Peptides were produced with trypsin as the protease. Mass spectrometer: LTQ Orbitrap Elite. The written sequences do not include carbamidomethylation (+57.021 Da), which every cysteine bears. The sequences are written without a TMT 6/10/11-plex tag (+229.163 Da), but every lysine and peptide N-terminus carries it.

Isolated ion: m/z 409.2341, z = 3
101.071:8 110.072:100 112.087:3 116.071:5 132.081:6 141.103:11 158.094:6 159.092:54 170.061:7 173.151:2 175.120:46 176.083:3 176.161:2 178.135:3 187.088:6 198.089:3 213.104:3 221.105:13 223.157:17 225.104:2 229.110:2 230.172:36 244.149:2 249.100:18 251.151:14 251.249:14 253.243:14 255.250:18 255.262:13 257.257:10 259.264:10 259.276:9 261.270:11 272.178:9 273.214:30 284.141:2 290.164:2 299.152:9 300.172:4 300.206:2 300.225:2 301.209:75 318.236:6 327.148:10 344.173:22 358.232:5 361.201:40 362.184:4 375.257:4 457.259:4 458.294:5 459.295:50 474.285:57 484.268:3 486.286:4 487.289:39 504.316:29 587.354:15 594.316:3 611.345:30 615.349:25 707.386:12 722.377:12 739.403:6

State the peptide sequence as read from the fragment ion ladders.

At charge 3+, a precursor m/z of 409.2341 gives a neutral mass of 1224.680 Da.

y series, read from the C-terminus, beginning at water plus a proton (19.018):
y1 175.120: +156.102 = R
y2 361.201: +186.081 = W
y3 474.285: +113.084 = L/I
y4 611.345: +137.060 = H
y5 739.403: +128.058 = Q
Delta mass, final y ion to intact peptide (MH+): 486.28 = possibly A + W, after taking off the terminal +229.16 (order not shown)

From the N-terminus, the b series, with one proton (1.007) as its origin:
b1 301.209: +300.202 = A with the terminal +229.16
b2 487.289: +186.080 = W
b3 615.349: +128.060 = Q

The peptide that matches is AWQHLWR, with a calculated mass of 1224.672 Da. The ladders do not distinguish L from I.

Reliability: 99%
Matched peaks: y1 at 175.120; y2 at 361.201; y3 at 474.285; y4 at 611.345; y5 at 739.403; b1 at 301.209; b2 at 487.289; b3 at 615.349; y1-NH3 at 158.094; y2-NH3 at 344.173; y3-NH3 at 457.259; y4-NH3 at 594.316; y5-NH3 at 722.377; a1 at 273.214; a2 at 459.295; a3 at 587.354; internal-HL-CO at 223.157; internal-HL at 251.151; internal-LW-CO at 272.178; internal-LW at 300.172; imm Q at 101.071; imm H at 110.072; imm R-NH3 at 112.087; imm W at 159.092; whole tag at 230.172